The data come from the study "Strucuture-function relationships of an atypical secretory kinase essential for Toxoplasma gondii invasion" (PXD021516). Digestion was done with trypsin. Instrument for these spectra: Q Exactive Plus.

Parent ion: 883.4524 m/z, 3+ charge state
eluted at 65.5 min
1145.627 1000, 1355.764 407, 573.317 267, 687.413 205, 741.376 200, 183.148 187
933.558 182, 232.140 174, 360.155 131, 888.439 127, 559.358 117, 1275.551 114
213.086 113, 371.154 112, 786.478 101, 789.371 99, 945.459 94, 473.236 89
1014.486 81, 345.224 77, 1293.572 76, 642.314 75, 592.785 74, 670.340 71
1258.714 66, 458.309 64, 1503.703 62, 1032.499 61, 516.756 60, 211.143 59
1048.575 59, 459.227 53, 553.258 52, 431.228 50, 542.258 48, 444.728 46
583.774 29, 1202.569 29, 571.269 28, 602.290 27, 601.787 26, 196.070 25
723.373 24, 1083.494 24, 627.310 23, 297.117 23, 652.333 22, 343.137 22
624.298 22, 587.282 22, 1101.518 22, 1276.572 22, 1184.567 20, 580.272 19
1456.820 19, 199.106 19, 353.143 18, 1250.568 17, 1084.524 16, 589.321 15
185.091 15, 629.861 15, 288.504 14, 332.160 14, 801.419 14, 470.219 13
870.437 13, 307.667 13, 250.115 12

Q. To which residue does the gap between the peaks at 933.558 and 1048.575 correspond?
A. Gap: 115.017 | Match: aspartate (D) | Residue mass: 115.027

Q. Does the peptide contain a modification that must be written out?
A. Yes. The peptide carries the following: carbamidomethylation on C12.

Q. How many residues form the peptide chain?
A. Length: 25 residues.

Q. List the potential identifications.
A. VPGTDSLAFGSC(+57.02)TPLPDFVQTLIGR - fairly confident

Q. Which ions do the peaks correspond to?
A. 183.148 is PL-CO internal, 185.091 is PD-CO internal, 199.106 is TP internal, 211.143 is PL internal, 213.086 is PD internal, 232.140 is y2, 345.224 is y3, 360.155 is PDF internal, 371.154 is PGTD internal, 458.309 is y4, 470.219 is b5, 473.236 is LPDF internal, 559.358 is y5, 571.269 is PGTDSL internal, 573.317 is y10²⁺, 587.282 is PDFVQ internal, 629.861 is y11²⁺, 652.333 is b7-H2O, 670.340 is b7, 687.413 is y6, 723.373 is b8-H2O, 741.376 is b8, 786.478 is y7, 870.437 is b9-H2O, 888.439 is b9, 933.558 is y8, 945.459 is b10, 1014.486 is b11-H2O, 1032.499 is b11, 1048.575 is y9, 1145.627 is y10, 1258.714 is y11, 1275.551 is b13-H2O, 1293.572 is b13, 1355.764 is y12, 1456.820 is y13, 1503.703 is b15

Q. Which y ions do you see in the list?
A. y2, y3, y4, y5, y6, y7, y8, y9, y10, y11, y12 and y13.

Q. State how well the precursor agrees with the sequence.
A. The calculated m/z equals 883.4511; accordingly, the error equals +1.4 ppm.